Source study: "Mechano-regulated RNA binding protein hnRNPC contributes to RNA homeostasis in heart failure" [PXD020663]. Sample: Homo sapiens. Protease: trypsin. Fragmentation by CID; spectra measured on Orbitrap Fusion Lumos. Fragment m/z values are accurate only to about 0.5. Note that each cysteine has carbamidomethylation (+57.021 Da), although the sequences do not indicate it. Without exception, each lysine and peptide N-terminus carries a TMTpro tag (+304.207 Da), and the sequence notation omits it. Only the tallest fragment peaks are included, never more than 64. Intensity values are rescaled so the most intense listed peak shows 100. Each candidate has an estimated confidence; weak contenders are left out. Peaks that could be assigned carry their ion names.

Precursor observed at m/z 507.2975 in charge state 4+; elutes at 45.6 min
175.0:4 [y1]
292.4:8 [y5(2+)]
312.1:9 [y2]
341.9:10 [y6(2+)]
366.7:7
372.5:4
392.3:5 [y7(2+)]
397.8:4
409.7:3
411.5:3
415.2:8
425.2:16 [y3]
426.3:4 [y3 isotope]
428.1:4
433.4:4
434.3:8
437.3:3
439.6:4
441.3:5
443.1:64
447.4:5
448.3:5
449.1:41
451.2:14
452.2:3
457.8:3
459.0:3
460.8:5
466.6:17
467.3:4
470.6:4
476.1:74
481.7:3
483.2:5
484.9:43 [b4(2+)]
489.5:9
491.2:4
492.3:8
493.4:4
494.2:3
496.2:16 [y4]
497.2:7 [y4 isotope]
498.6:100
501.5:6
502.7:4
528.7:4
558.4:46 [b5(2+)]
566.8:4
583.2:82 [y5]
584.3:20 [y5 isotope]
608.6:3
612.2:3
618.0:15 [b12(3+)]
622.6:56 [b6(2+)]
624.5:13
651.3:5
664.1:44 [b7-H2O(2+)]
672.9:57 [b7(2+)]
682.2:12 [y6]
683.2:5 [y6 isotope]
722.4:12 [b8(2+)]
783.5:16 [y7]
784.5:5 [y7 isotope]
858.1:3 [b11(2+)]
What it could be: {"KGSSFQTVSALHR": "almost certain"}
PTMs: only the fixed ones
Calculated monoisotopic mass: 2025.1617 Da
Error: -0.4 ppm
Explained intensity: 51%
Order not shown by the fragments: K1-S4